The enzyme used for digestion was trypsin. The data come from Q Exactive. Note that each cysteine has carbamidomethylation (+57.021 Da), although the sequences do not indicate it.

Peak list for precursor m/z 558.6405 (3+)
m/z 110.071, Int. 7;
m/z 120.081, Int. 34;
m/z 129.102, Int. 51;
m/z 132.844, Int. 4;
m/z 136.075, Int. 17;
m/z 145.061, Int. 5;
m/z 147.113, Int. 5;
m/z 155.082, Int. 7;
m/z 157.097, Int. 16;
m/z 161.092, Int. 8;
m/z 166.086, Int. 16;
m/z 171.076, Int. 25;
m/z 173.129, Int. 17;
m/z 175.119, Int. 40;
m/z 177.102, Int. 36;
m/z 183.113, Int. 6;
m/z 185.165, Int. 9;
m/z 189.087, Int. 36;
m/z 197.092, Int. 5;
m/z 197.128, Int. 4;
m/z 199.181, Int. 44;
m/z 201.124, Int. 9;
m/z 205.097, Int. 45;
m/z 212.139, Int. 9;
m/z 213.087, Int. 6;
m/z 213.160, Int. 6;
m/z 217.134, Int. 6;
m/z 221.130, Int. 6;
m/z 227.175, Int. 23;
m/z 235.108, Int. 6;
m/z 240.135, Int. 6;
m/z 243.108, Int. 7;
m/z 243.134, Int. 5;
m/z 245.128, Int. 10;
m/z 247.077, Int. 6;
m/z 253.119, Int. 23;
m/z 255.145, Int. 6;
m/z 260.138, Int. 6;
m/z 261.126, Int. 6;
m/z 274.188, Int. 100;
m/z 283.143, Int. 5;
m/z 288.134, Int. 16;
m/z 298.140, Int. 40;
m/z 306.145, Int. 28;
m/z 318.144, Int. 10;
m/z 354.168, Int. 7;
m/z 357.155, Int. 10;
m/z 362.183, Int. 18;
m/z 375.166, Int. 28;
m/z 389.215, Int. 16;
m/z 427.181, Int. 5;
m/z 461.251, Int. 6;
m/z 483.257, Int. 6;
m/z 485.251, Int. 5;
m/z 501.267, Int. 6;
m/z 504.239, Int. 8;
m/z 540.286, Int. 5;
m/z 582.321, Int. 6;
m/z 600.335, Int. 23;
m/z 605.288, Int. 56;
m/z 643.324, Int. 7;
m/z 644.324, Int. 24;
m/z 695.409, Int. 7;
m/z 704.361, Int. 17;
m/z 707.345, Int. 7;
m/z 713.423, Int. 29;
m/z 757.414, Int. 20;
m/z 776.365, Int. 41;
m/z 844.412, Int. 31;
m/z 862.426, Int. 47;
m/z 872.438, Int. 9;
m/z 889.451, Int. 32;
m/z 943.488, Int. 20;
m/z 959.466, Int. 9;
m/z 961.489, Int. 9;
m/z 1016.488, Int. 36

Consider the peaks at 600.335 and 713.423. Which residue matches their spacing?
The interval measures 113.088 and matches leucine or isoleucine (L/I), residue mass 113.084.

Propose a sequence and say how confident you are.
1) GDKTVVLVGTVTDDVR (0.99)

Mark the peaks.
145.061 -> a2; 175.119 -> y1; 274.188 -> y2; 283.143 -> b3-18; 389.215 -> y3; 483.257 -> b5-18; 501.267 -> b5; 504.239 -> y4; 582.321 -> b6-18; 600.335 -> b6; 605.288 -> y5; 695.409 -> b7-18; 704.361 -> y6; 713.423 -> b7; 844.412 -> y8-18; 862.426 -> y8; 943.488 -> y9-18; 961.489 -> y9

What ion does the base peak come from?
m/z 274.188: y2, the last 2 residues (VR), charge 1+.

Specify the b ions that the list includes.
b5, b6 and b7.

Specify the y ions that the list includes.
y1, y2, y3, y4, y5, y6, y8 and y9.

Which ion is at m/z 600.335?
m/z 600.335 is b6: the first 6 residues (GDKTVV), charge 1+.